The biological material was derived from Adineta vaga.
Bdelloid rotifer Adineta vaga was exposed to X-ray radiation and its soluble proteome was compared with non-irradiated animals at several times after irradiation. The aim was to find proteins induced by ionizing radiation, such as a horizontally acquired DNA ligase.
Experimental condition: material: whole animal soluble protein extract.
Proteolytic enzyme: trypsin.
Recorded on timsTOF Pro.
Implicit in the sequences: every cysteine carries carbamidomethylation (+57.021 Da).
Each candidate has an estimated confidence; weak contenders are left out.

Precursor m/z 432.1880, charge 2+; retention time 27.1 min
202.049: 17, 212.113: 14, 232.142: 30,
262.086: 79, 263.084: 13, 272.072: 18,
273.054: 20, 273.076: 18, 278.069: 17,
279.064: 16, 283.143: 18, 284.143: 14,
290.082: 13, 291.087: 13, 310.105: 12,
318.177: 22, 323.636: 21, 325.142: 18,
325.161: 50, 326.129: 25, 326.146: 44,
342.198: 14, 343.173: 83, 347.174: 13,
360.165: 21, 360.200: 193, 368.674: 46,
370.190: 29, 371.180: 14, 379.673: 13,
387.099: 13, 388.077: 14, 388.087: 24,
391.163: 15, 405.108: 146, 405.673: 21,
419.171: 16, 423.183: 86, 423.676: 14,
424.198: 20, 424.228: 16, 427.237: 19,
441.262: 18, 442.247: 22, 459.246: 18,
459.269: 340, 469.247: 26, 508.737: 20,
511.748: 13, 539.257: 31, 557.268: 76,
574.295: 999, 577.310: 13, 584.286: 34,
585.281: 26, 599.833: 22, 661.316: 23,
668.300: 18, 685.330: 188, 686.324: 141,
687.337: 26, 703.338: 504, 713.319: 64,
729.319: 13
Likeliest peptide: CEDVQGR
Confidence in the match: 99%
Other candidates: none in contention
Mods: only the fixed ones; Theoretical neutral mass: 862.3603 Da; Bonds covered: 5 of 6; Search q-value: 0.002; Observed mass: 862.361 Da; Specificity: one end was not made by the enzyme; Residues whose order the peaks leave open: G6-R7
Labelled peaks:
y2	232.142
a2	262.086
b2-H2O	272.072
b2	290.082
y3-NH3	343.173
y3	360.200
b3-H2O	387.099
b3	405.108
p-H2O 2+	423.183
p-NH3 2+	423.676
y4-NH3	442.247
y4	459.269
y5-NH3	557.268
y5	574.295
y6-H2O	685.330
y6	703.338